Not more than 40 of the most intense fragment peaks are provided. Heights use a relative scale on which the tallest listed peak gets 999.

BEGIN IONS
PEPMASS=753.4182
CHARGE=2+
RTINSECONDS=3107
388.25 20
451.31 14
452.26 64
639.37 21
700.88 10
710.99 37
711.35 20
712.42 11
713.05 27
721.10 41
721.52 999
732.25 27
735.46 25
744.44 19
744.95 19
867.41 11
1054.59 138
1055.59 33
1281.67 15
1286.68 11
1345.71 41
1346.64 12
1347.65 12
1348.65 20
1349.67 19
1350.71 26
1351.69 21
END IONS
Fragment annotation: 451.31 [y1], 639.37 [y3], 1054.59 [y7], 452.26 [b1], 867.41 [b5]
Proposed peptide: [TMTpro]-M[Oxidation]PNGFSTK[TMTpro], probability 90%
PTMs: a TMTpro tag on the N-terminus, oxidation on M1 and a TMTpro tag on K8
Molecular formula: C54[13C]14H110N12[15N]4O19S
Calculated mass: 1504.8205 Da
Error: +0.9 ppm
Share of listed intensity explained: 14%
Backbone bonds with an ion: 3 of 7
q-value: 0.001
Species: Streptomyces formicae
Residues whose order the peaks leave open: P2-F5, S6-T7

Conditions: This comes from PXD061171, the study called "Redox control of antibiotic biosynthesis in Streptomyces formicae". The analysed material came from Streptomyces formicae. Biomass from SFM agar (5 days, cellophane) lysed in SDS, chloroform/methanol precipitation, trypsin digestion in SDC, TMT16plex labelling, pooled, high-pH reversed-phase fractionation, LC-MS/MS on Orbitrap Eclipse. Conditions of this sample: material: whole-cell biomass; medium: SFM agar; time: 5 days growth. Proteolytic enzyme: trypsin. These are CID spectra acquired on Orbitrap Eclipse. Fragment tolerance: 0.5 m/z.